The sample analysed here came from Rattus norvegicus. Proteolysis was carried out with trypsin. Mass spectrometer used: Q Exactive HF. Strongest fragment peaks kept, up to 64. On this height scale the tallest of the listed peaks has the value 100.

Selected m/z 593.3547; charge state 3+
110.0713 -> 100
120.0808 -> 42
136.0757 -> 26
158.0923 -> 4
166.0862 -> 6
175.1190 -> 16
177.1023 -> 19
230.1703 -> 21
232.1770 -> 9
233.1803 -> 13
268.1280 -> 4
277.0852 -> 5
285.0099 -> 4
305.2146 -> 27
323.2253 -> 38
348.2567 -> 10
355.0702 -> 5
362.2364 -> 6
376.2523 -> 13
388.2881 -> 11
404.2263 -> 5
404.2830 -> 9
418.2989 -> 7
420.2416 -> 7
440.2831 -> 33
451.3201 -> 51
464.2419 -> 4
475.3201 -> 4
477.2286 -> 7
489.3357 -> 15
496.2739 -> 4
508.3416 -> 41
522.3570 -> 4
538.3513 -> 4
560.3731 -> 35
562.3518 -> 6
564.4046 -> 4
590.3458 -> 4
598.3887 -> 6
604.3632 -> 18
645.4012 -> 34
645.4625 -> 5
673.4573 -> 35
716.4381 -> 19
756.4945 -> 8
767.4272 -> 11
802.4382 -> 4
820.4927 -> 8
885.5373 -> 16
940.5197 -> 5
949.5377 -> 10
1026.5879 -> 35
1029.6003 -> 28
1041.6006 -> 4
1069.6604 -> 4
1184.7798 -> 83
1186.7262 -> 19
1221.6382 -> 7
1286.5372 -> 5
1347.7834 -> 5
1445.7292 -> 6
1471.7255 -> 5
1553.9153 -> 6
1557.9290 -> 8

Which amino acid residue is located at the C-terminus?
Lysine (K).

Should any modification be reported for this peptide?
Yes. Modification entry: a TMTpro tag on the N-terminus, oxidation on M5 and a TMTpro tag on K11.

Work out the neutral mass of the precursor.
The expression (m/z − 1.00728) × 3 evaluates to 1777.042 Da.

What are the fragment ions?
451.3201: y1
508.3416: y2
645.4012: y3
716.4381: y4
376.2523: b1
489.3357: b2
560.3731: b3
673.4573: b4
820.4927: b5
949.5377: b6
1041.6006: y7-CH4SO
756.4945: b5-CH4SO
885.5373: b6-CH4SO
1069.6604: b8-CH4SO
348.2567: a1
645.4625: a4
110.0713: H immonium
305.2146: tag ion

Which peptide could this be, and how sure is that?
1. [+304.2071]-AIAIM[+15.9949]EIAHGK[+304.2071]: 0.99

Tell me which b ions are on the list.
b1, b2, b3, b4, b5 and b6.

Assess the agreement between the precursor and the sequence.
From the calculated m/z, 593.3545, an error of +0.3 ppm follows.